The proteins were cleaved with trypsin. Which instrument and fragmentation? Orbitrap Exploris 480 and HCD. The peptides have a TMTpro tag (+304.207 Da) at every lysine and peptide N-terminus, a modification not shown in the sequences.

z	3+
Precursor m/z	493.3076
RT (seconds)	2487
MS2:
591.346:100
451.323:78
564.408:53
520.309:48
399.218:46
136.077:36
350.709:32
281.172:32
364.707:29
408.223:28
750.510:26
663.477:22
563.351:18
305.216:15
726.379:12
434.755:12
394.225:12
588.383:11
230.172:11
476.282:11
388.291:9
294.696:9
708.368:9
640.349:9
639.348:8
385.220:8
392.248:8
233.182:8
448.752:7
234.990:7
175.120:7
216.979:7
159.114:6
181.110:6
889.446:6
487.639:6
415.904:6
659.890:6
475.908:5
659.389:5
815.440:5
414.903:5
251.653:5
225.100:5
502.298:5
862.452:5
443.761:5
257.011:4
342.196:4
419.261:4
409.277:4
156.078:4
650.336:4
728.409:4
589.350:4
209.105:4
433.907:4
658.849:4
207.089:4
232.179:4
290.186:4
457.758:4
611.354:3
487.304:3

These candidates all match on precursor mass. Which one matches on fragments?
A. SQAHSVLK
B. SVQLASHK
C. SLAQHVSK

Answer: A

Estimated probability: 99%
Annotated peaks: y1 +K (451.32) | y2 +L (564.41) | y3 +V (663.48) | y4 +S (750.51) | b1 +S (392.25) | b2 +Q (520.31) | b3 +A (591.35) | b4 +H (728.41) | b4 2+ (364.71) | b5 +S (815.44) | b5 2+ (408.22) | b6 2+ +V (457.76) | b2-H2O (502.30) | b5-H2O 2+ (399.22) | b6-H2O 2+ (448.75) | a3 (563.35) | prec-H2O 3+ (487.30) | int(AH-CO) (181.11) | int(HS-H2O) (207.09) | int(AH) (209.11) | int(HS) (225.10) | tag ion (305.22) | prec-H2O 3+ isotope (487.64)